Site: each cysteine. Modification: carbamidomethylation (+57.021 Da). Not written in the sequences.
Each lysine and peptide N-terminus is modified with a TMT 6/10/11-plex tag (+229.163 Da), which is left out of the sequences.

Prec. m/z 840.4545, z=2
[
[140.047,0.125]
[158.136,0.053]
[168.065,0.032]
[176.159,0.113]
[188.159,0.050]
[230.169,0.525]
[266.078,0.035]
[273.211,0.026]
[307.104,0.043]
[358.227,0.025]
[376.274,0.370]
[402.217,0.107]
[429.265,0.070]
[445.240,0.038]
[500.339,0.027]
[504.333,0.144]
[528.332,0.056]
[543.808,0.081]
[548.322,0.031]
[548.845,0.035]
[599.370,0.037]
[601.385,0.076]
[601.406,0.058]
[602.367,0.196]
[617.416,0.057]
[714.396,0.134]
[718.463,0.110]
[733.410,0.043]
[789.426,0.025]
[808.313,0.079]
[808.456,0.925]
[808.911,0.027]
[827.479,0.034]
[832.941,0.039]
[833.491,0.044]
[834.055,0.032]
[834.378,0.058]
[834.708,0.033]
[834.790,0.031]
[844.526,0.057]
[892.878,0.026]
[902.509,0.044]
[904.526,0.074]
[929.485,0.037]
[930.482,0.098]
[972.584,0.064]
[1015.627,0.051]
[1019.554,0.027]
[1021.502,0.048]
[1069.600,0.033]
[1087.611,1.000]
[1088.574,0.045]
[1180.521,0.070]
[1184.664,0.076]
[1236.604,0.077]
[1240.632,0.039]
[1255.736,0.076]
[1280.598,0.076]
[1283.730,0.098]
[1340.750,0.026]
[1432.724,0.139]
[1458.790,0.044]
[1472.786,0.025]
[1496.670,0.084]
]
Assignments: 376.274 -> y1 +K | 429.265 -> b2 +AQ | 528.332 -> b3 +V | 599.370 -> b4 +A | 714.396 -> b5 +D | 827.479 -> b6 +I | 789.426 -> y5-CH4SO | 902.509 -> y6-CH4SO | 1088.574 -> y8-CH4SO | 1240.632 -> b10-CH4SO | 273.211 -> a1 | 500.339 -> a3 | 808.456 -> prec-CH4SO²⁺ | 230.169 -> cleaved tag
Top hit: AQVADINTM[+15.9949]DK 90%
Modified residues: oxidation on M9
Chemical formula: C65[13C]8H124N16[15N]2O24S
Calculated mass: 1678.8966 Da
Mass error: -1.3 ppm
Intensity explained: 36%
Cleavages seen: 6 of 10
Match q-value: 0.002
Protein: Acid phosphatase (NEMVEDRAFT_v1g239170, A7RLP2)
Position in protein: 184-194
Species: Nematostella vectensis
Neutral mass: 1678.894 Da

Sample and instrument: The sample was obtained from Nematostella vectensis. The sample: material: decellularized mesoglea (extracellular matrix). Digested with trypsin. Mass spectrometer used: Q Exactive.